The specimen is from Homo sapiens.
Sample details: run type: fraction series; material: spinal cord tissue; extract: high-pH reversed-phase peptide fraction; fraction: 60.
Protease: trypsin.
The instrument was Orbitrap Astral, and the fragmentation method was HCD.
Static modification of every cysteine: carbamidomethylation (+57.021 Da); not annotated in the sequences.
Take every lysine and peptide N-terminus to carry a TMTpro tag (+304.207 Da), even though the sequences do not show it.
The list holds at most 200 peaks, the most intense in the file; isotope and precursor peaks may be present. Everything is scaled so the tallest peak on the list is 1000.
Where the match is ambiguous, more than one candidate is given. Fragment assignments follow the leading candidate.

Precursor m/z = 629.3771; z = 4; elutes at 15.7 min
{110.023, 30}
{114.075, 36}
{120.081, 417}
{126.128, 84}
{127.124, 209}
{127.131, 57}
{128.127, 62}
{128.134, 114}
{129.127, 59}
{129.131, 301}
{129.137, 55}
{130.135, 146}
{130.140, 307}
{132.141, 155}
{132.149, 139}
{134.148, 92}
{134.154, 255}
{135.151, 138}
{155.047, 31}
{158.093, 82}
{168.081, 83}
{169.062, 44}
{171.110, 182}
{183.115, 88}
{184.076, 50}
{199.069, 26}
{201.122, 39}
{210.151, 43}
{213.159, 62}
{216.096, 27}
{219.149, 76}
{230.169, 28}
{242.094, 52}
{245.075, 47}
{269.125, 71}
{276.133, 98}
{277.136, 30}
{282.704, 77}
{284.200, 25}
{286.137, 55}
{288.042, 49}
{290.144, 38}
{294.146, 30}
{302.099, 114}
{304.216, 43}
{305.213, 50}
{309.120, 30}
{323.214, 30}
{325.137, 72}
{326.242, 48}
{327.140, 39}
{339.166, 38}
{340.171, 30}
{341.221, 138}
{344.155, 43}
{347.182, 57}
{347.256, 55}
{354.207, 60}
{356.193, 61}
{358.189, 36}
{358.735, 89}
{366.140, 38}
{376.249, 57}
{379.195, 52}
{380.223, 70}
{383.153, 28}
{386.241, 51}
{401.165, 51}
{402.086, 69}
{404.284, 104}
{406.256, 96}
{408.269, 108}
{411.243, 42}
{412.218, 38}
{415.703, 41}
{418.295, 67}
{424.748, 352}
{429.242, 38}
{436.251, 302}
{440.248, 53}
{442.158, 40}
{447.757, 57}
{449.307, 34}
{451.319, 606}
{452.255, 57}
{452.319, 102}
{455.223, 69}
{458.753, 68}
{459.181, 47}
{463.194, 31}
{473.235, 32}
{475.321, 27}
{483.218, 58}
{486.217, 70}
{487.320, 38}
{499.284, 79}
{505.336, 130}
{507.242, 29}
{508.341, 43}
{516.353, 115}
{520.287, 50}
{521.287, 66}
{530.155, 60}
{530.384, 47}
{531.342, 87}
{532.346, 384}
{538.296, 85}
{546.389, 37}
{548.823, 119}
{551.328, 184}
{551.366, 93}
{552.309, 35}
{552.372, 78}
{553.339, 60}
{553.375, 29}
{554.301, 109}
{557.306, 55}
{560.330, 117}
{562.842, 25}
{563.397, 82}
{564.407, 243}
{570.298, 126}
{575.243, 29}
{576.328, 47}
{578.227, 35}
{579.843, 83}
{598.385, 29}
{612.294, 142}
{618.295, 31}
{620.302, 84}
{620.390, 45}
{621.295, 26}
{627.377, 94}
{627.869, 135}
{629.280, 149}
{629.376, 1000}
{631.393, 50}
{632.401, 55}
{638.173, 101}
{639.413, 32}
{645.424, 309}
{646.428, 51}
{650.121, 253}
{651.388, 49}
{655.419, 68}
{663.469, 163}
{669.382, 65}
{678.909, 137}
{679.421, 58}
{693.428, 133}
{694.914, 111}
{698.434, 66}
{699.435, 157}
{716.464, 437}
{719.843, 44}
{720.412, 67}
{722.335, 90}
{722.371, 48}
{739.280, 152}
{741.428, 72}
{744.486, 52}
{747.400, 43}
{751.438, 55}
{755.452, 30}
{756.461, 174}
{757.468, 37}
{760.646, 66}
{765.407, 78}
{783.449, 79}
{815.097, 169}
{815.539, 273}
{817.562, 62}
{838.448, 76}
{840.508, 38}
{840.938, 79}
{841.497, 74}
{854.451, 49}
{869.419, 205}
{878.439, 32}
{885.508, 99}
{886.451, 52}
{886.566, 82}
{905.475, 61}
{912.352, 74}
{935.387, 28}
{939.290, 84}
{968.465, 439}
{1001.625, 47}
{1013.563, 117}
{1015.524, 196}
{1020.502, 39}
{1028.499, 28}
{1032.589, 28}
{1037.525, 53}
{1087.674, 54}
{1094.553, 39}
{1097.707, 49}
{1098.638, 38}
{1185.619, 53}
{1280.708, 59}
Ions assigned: 120.081 = imm(F), 126.128 = reporter, 127.124 = reporter, 127.131 = reporter, 128.127 = reporter, 128.134 = reporter, 129.127 = reporter, 129.131 = reporter, 129.137 = reporter, 130.135 = reporter, 130.140 = reporter, 132.141 = reporter, 132.149 = reporter, 134.148 = reporter, 134.154 = reporter, 135.151 = reporter, 305.213 = whole tag, 326.242 = internal ILV, 341.221 = y3-H2O++, 344.155 = internal ANTG, 356.193 = internal AVAN, 418.295 = b1, 451.319 = y1, 452.319 = y1 isotope, 532.346 = b2, 557.306 = y7-NH3++, 629.376 = p++++, 645.424 = b3, 646.428 = b3 isotope, 678.909 = y9++, 699.435 = y3, 716.464 = b4, 756.461 = y4, 757.468 = y4 isotope, 815.539 = b5, 841.497 = y13-H2O++, 886.566 = b6, 1013.563 = y6-H2O
Peptide call: INLAVANTGILVFQGFTK
P(correct): 0.99
Modifications: only the fixed ones
Monoisotopic mass: 2513.4867 Da
Precursor error: -2.9 ppm
Share of listed intensity explained: 37%
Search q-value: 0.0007
From protein: FERM, ARHGEF and pleckstrin domain-containing protein 1 (FARP1, Q9Y4F1)
Protein positions: 240-257
Species: Homo sapiens
Order not fixed by the main ion series: N7-G9, I10-Q14, F16-T17